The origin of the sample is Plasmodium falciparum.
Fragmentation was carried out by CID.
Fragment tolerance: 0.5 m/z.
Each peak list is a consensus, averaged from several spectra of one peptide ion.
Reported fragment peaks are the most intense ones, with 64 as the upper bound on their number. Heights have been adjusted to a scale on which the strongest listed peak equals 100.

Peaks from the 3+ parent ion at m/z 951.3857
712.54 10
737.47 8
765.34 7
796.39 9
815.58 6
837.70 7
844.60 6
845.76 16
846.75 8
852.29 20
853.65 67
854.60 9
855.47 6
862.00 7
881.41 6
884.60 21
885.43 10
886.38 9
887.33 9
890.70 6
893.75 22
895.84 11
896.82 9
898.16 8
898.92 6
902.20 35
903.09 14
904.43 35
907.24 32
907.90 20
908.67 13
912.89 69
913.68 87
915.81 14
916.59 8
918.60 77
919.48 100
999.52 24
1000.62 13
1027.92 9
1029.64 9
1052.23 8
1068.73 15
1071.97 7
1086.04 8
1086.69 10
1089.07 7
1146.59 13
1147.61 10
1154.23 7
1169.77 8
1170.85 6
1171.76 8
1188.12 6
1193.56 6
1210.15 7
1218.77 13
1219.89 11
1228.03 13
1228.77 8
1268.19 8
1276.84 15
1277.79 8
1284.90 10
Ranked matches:
1) NSVNTS(ph)DKENMENYFFDEDSMKK (toss-up)
2) NSVNT(ph)SDKENMENYFFDEDSMKK (long shot)
3) NS(ph)VNTSDKENMENYFFDEDSMKK (long shot)
Fragment annotation for the leading candidate: y11++ (712.54), y6 (737.47), y7 (852.29), b14++ (853.65), y21+++ (884.60), y22+++ (913.68), y8 (999.52), y8 M+1 (1000.62), y16++ (1027.92), y9 (1146.59), y9 M+1 (1147.61), y20++ (1276.84)